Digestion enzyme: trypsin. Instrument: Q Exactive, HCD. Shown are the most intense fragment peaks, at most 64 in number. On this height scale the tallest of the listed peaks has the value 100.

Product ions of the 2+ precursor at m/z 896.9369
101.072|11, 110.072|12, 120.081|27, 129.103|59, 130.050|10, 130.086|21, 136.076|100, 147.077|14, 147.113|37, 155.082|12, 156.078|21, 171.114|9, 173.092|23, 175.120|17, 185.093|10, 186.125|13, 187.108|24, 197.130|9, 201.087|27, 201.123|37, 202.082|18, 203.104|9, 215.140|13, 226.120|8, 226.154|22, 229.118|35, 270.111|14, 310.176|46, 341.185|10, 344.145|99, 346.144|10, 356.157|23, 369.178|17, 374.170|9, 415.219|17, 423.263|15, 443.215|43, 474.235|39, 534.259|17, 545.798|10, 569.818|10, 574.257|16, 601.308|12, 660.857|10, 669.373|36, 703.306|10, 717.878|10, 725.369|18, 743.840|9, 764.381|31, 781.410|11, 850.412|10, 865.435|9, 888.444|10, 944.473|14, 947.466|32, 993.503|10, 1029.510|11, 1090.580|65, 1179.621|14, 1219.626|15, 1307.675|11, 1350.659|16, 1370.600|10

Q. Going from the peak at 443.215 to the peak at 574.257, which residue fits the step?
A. Observed difference: 131.042. Matching residue: methionine (M). Residue mass: 131.040.

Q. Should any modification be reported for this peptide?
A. No, nothing to report.

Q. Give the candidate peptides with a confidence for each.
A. DLDVMEPKTPEDIYK (0.99)

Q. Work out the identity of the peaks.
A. 129.103 -> y1-H2O+, 130.086 -> y1-NH3+, 136.076 -> imm. Y, 147.113 -> y1+, 201.123 -> a2+, 226.154 -> PK internal, 229.118 -> b2+, 310.176 -> y2+, 344.145 -> b3+, 346.144 -> DVM internal, 415.219 -> a4+, 423.263 -> y3+, 443.215 -> b4+, 545.798 -> y9++, 574.257 -> b5+, 601.308 -> y10-H2O++, 703.306 -> b6+, 725.369 -> y12++, 764.381 -> y6+, 865.435 -> y7+, 1029.510 -> b9+, 1090.580 -> y9+, 1219.626 -> y10+, 1350.659 -> y11+, 1370.600 -> b12+